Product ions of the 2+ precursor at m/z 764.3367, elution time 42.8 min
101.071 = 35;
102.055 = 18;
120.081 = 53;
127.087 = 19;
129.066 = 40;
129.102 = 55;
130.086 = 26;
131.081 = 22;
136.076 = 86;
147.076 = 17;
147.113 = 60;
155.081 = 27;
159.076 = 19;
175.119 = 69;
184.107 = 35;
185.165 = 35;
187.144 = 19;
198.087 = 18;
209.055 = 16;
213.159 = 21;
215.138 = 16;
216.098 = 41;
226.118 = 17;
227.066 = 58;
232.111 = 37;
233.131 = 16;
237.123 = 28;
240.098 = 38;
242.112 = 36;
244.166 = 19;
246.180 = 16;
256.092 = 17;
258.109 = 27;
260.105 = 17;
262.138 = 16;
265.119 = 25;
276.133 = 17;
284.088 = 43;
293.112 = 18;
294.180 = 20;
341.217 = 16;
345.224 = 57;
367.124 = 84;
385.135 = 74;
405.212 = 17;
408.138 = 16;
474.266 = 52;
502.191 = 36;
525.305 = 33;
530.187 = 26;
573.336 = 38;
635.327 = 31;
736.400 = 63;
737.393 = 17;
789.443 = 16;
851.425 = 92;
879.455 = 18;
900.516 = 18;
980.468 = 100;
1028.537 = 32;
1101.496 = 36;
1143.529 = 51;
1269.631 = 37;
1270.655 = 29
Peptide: DQ[Ammonia-loss]GTYEDYVEGLR [75%]
Annotation: 102.055 = immonium E, 131.081 = int. GT-CO, 136.076 = immonium Y, 159.076 = int. GT, 175.119 = y1, 209.055 = b2-H2O, 227.066 = b2, 237.123 = int. TY-CO, 256.092 = a3, 265.119 = int. TY, 284.088 = b3, 293.112 = int. YE, 345.224 = y3, 367.124 = b4-H2O, 385.135 = b4, 408.138 = int. YED, 474.266 = y4, 530.187 = b5-H2O, 573.336 = y5, 736.400 = y6, 851.425 = y7, 980.468 = y8, 1143.529 = y9

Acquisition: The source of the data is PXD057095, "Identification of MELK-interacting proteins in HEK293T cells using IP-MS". Sample organism: Homo sapiens. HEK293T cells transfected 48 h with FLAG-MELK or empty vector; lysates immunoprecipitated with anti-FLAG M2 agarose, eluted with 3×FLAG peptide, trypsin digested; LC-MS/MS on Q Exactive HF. The sample: strain: HEK293T; material: cell lysate; extract: anti-FLAG immunoprecipitate, 3×FLAG peptide eluate; time: 48 h after transfection. Proteolysis was carried out with trypsin. Fragment spectra were generated by HCD and measured on Q Exactive HF.